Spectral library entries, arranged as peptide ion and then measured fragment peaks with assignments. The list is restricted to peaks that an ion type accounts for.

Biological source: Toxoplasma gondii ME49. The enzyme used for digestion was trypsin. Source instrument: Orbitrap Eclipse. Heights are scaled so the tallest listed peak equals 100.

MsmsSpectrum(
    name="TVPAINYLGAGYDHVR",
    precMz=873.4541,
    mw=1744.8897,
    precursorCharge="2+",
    peaks=[(110.072,8,"H immonium"),(141.102,19,"PA-CO internal"),(169.097,44,"PA internal"),(173.129,23,"a2"),(175.118,18,"y1"),(242.150,18,"LGA internal"),(282.180,25,"PAI internal"),(396.226,20,"PAIN internal"),(411.248,27,"y3"),(559.288,17,"PAINY internal"),(689.353,14,"y12^2"),(746.361,19,"y6"),(773.397,91,"y14^2"),(987.503,67,"y9"),(1150.566,52,"y10"),(1264.609,100,"y11"),(1377.708,24,"y12"),(1545.786,48,"y14")]
)
Reliability: 0.99

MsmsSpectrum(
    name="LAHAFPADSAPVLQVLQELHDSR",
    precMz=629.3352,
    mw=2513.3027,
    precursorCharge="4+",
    peaks=[(120.081,100,"F immonium"),(158.092,26,"y1-NH3"),(169.133,30,"PV-CO internal"),(197.129,33,"PV internal"),(242.150,14,"LQ internal"),(243.134,16,"EL internal"),(262.152,31,"y2"),(322.189,14,"b3"),(341.219,13,"VLQ internal"),(393.224,19,"b4"),(438.274,16,"PVLQ internal"),(446.720,20,"b9-H2O^2"),(482.239,17,"b10-H2O^2"),(511.952,39,"y13^3"),(514.239,22,"y4"),(537.339,15,"PVLQV internal"),(540.294,39,"b5"),(604.311,16,"y10-NH3^2"),(612.825,14,"y10^2"),(627.314,14,"y5"),(669.364,39,"y11^2"),(756.368,19,"y6"),(767.424,74,"y13^2"),(884.426,39,"y7"),(892.432,25,"b9-H2O"),(910.445,31,"b9"),(963.472,21,"b10-H2O"),(981.485,22,"b10"),(997.507,37,"y8"),(1096.577,36,"y9"),(1224.632,19,"y10"),(1337.712,15,"y11")]
)
Reliability: 0.99

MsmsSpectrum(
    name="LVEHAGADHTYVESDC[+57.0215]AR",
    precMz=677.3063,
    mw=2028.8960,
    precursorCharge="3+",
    peaks=[(110.071,43,"H immonium"),(175.119,19,"y1"),(185.164,51,"a2"),(213.160,22,"b2"),(249.099,15,"EH-H2O internal"),(267.110,20,"EH internal"),(406.187,43,"y3"),(465.724,34,"b9^2"),(479.263,16,"b4"),(507.244,41,"b10-H2O^2"),(516.251,29,"b10^2"),(563.578,24,"y15^3"),(588.775,23,"b11-H2O^2"),(608.245,40,"y5"),(610.270,13,"y10-H2O^2"),(671.307,35,"precursor-H2O^3"),(731.807,15,"y13-H2O^2"),(737.291,85,"y6"),(740.809,19,"y13^2"),(767.322,30,"y14-H2O^2"),(776.331,37,"y14^2"),(793.388,33,"b8"),(835.863,15,"y15-H2O^2"),(836.358,100,"y7"),(844.854,19,"y15^2"),(900.377,34,"y16-H2O^2"),(909.378,27,"y16^2"),(999.421,92,"y8"),(1100.473,44,"y9")]
)
Reliability: 0.99